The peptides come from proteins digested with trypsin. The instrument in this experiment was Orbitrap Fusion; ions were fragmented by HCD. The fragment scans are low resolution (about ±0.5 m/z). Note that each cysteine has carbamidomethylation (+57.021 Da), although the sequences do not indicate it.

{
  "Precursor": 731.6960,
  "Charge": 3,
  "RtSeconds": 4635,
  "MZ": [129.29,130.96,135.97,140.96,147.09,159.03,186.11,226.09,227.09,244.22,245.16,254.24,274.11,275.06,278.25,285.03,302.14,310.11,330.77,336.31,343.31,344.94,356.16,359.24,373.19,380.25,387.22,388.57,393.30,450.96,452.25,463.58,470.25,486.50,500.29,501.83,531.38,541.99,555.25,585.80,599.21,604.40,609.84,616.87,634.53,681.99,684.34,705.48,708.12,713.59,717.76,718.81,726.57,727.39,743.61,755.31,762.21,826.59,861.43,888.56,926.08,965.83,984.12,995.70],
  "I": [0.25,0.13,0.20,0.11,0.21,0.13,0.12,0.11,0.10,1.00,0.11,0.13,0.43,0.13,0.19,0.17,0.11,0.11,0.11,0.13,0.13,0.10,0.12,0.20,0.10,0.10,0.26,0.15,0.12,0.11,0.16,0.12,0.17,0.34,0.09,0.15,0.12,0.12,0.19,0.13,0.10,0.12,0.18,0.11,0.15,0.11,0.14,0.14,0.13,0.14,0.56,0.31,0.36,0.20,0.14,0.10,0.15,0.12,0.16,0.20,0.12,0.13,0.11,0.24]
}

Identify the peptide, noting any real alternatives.
ASDIVANAPETEDNYFLVPK [0.99]

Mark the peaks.
135.97,Y immonium
147.09,y(1)
159.03,b(2)
244.22,y(2)
274.11,b(3)
343.31,y(3)
359.24,a(4)
387.22,b(4)
705.48,b(14)-18^2+
726.57,y(12)^2+
762.21,y(13)^2+
926.08,b(17)^2+
995.70,y(8)

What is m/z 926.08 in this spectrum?
m/z 926.08 is b(17)^2+: the first 17 residues (ASDIVANAPETEDNYFL), charge 2+.